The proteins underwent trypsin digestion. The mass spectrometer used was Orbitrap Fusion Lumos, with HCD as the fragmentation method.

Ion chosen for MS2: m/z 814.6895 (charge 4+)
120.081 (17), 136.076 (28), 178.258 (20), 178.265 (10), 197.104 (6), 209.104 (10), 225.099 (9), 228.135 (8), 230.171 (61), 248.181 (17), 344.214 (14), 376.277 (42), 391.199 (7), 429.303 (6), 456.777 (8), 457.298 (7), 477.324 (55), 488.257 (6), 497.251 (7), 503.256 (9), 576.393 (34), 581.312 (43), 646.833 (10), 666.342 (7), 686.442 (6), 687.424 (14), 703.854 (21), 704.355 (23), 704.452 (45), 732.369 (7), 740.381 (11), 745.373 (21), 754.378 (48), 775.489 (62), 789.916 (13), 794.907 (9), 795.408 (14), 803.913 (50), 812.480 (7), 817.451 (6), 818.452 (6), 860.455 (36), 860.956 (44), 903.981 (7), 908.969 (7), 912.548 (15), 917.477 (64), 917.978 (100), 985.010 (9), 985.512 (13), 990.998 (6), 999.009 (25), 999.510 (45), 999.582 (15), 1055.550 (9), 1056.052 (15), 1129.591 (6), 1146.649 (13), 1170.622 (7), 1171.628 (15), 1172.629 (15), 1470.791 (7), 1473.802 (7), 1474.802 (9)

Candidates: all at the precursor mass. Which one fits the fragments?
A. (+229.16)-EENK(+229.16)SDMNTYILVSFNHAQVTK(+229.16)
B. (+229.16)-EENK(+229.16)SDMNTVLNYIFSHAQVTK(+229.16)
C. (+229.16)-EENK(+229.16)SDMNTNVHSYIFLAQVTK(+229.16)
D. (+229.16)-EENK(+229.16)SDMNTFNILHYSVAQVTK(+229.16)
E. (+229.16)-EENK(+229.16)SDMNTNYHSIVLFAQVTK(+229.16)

B
Matched fragment ions of the b and y series: 12 for A, 19 for B, 10 for C, 10 for D and 10 for E.

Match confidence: near certain
Peaks accounted for: 376.277 y1 | 477.324 y2 | 576.393 y3 | 704.452 y4 | 775.489 y5 | 912.548 y6 | 456.777 y6++ | 999.582 y7 | 1146.649 y8 | 488.257 b2 | 581.312 b6++ | 646.833 b7++ | 703.854 b8++ | 754.378 b9++ | 803.913 b10++ | 860.455 b11++ | 917.477 b12++ | 999.009 b13++ | 1055.550 b14++ | 686.442 y4-H2O | 687.424 y4-NH3 | 344.214 y4-NH3++ | 745.373 b9-H2O++ | 794.907 b10-H2O++ | 908.969 b12-NH3++ | 197.104 internal-SH-CO | 209.104 internal-HA | 225.099 internal-SH | 228.135 internal-LN | 391.199 internal-LNY | 120.081 imm(F) | 136.076 imm(Y) | 230.171 intact tag | 704.355 b8++ isotope | 795.408 b10-H2O++ isotope | 860.956 b11++ isotope | 917.978 b12++ isotope | 999.510 b13++ isotope | 1056.052 b14++ isotope